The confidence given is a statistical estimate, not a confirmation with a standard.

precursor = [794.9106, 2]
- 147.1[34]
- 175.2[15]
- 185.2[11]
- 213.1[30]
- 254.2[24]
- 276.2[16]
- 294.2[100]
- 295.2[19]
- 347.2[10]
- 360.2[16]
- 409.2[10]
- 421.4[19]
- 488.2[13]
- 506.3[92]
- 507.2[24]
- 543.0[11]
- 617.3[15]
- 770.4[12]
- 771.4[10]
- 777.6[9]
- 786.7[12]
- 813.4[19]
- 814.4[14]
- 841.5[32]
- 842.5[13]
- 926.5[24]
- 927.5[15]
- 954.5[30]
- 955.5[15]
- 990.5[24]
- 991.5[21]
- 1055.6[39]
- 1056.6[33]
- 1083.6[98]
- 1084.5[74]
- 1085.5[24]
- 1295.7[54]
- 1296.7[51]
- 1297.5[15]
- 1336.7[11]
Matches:
1) PRPAFSNALEPDFK (confident)
Mods: none
Theoretical neutral mass: 1587.8045 Da
Precursor error: +1.3 ppm
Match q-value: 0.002
Measured neutral mass: 1587.807 Da
Fragment ions:
* 147.1 = y1
* 294.2 = y2
* 409.2 = y3
* 506.3 = y4
* 254.2 = b2
* 770.4 = b7
* 841.5 = b8
* 421.4 = b8^2
* 954.5 = b9
* 1083.6 = b10
* 1295.7 = b12
* 276.2 = y2-H2O
* 488.2 = y4-H2O
* 617.3 = y5-H2O
* 926.5 = a9
* 507.2 = y4 iso1
* 842.5 = b8 iso1
* 955.5 = b9 iso1
* 1084.5 = b10 iso1
* 1296.7 = b12 iso1

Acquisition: The analysed material came from Mus musculus. Sample details: material: pancreatic cancer cells; genotype: wild type (parental); extract: cell surface biotinylation enrichment. Protease: trypsin. Fragmentation: HCD; instrument: Orbitrap Fusion Lumos. MS2 resolution: low (0.5 m/z tolerance).